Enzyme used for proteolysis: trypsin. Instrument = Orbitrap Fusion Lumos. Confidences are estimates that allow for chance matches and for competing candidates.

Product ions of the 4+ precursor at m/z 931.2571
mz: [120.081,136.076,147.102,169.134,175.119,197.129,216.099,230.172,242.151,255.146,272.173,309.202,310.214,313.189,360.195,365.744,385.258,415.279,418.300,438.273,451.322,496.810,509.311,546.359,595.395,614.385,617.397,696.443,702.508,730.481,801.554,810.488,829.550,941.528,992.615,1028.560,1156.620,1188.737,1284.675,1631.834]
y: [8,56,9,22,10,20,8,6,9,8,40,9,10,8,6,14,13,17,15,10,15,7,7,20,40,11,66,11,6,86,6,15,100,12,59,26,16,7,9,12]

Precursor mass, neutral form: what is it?
Result 3720.999 Da; calc: (m/z − 1.00728) × 4.

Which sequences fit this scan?
1) [+304.2071]-LQALVYPVLQALDFNTPSYQQSMNTPILPR | 99%

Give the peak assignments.
120.081,imm. F
136.076,imm. Y
169.134,internal PV-CO
175.119,y(1)
197.129,internal PV
216.099,internal NT
242.151,internal LQ
255.146,y(2)-NH3
272.173,y(2)
310.214,internal PVL
313.189,internal QAL
360.195,internal VYP
385.258,y(3)
418.300,b(1)
438.273,internal PVLQ
509.311,internal PVLQA
546.359,b(2)
595.395,y(5)
617.397,b(3)
696.443,y(6)
730.481,b(4)
801.554,a(5)
810.488,y(7)
829.550,b(5)
941.528,y(8)
992.615,b(6)
1028.560,y(9)
1156.620,y(10)
1188.737,b(8)
1284.675,y(11)
1631.834,y(14)

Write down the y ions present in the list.
y1, y2, y3, y5, y6, y7, y8, y9, y10, y11 and y14.

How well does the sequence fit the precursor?
The calculated m/z equals 931.2541; accordingly, the error equals +3.2 ppm.